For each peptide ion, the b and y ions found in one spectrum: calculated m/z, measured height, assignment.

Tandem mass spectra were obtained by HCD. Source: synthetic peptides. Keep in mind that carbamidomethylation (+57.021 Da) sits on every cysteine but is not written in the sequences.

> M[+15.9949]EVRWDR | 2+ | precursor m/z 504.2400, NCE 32
175.119 72 y1
277.085 5 b2
290.146 5 y2
316.667 2 y4++
366.201 100 y5++
376.154 3 b3
430.722 6 y6++
476.225 14 y3
532.255 2 b4
632.326 1 y4
718.334 1 b5
833.361 21 b6

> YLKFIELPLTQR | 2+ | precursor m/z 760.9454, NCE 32
175.119 16 y1
277.155 13 b2
404.225 4 y3
405.250 8 b3
517.309 5 y4
552.318 39 b4
614.362 71 y5
622.872 37 y10++
665.402 8 b5
727.446 34 y6
856.489 67 y7
969.573 67 y8
1116.641 100 y9
1244.736 17 y10

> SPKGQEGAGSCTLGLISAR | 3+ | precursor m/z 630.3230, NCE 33
157.097 3 b3++
175.119 10 y1
185.092 3 b2
246.156 2 y2
313.187 3 b3
333.188 13 y3
342.669 2 b7++
378.188 4 b8++
406.698 3 b9++
446.272 24 y4
450.215 5 b10++
498.267 3 b5
559.356 12 y5
616.378 100 y6
627.310 6 b6
637.296 2 b13++
684.331 10 b7
729.462 29 y7
755.368 11 b8
812.390 10 b9
822.406 2 b17++
830.509 23 y8
899.422 8 b10
901.465 2 y18++
990.540 10 y9
1059.452 2 b11
1077.572 3 y10
1134.594 3 y11
1160.500 4 b12

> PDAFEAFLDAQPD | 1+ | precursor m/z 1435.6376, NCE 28
213.087 8 b2
231.098 6 y2
284.124 24 b3
431.193 32 b4
560.235 59 b5
631.272 91 b6
778.341 94 b7
876.410 5 y8
891.425 61 b8
1006.452 100 b9
1077.489 57 b10
1205.547 89 b11

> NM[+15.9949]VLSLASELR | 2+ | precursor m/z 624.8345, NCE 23
175.119 6 y1
262.086 100 b2
288.203 9 y2
361.154 69 b3
417.246 6 y3
474.238 29 b4
504.278 25 y4
561.270 7 b5
567.813 7 y10++
575.315 43 y5
674.354 4 b6
688.399 26 y6
745.391 5 b7
888.515 96 y8
987.583 62 y9